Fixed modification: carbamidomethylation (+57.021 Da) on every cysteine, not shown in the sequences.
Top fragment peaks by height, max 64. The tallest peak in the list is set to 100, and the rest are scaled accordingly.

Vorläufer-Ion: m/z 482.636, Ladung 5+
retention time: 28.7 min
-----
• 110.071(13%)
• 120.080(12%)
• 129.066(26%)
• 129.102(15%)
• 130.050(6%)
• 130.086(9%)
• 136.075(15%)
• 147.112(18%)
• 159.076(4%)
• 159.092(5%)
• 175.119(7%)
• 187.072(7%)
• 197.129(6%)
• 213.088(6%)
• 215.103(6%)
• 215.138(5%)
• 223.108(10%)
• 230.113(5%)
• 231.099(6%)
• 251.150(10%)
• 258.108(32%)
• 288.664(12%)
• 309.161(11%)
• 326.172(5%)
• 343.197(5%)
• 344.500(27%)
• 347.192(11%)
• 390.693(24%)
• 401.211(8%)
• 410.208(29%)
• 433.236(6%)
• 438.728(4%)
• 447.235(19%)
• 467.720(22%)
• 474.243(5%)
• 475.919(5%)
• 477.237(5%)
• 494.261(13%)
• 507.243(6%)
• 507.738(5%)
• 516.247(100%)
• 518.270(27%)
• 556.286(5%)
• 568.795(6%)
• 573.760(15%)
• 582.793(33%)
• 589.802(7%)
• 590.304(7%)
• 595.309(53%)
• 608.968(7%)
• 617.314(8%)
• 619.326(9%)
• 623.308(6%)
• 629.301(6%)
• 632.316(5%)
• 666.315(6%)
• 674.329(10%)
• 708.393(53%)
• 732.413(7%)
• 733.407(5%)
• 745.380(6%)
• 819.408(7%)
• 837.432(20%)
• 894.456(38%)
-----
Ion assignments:
110.071 → imm. H
136.075 → imm. Y
159.076 → internal-TG
175.119 → y1
187.072 → internal-DA
213.088 → internal-DP
215.103 → internal-VD
230.113 → internal-ATG
251.150 → b2
288.664 → y5^2
309.161 → b6^2
343.197 → internal-LATG
344.500 → y9^3
390.693 → b7^2
410.208 → y7^2
447.235 → b8^2
467.720 → y8^2
507.243 → y9-H2O^2
507.738 → y9-NH3^2
516.247 → y9^2
518.270 → b10^2
573.760 → y10^2
582.793 → b11^2
617.314 → b6
819.408 → y7
Hits:
1) HLATGHYLAAEVDPDQDASRSR, 99%
Mods: none; Molecular formula: C101H157N33O36; Theoretical neutral mass: 2408.1469 Da; Backbone bonds with an ion: 12 of 21; Measured neutral mass: 2408.144 Da; Order not fixed by the main ion series: H1-L2, A3-H6, Q16-D17, A18-S21

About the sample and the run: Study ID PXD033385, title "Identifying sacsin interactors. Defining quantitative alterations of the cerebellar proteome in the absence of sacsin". The study's record names Homo sapiens and Mus musculus. Experimental condition: strain: C57BL/6; material: cerebellum; genotype: wild type; extract: whole tissue lysate (8 M urea); method: Orbitrap Exploris 480. The digest was prepared with trypsin. The method of fragmentation was HCD.